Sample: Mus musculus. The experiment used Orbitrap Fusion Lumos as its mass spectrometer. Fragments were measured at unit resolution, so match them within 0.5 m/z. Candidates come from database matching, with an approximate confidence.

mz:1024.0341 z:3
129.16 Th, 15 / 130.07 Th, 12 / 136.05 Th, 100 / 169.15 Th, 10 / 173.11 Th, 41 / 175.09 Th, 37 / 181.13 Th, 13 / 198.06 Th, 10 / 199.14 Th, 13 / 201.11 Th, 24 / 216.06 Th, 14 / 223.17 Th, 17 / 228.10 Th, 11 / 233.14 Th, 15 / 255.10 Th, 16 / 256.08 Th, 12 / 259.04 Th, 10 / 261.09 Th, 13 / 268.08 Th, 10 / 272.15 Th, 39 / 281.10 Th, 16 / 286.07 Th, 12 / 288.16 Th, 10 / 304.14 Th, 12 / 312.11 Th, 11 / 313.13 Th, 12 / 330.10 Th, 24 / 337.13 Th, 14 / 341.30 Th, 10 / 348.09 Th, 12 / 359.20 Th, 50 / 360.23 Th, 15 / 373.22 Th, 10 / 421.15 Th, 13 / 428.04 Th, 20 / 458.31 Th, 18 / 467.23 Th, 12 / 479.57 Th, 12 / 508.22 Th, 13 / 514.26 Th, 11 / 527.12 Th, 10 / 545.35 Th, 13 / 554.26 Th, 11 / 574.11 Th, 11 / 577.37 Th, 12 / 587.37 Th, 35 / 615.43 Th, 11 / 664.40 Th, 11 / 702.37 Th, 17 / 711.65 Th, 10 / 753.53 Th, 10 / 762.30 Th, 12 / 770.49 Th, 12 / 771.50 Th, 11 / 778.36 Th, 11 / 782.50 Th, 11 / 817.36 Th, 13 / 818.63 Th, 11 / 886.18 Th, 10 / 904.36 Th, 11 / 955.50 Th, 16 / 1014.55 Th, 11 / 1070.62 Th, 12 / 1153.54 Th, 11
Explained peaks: no assignments
Suggested sequence: no peptide assigned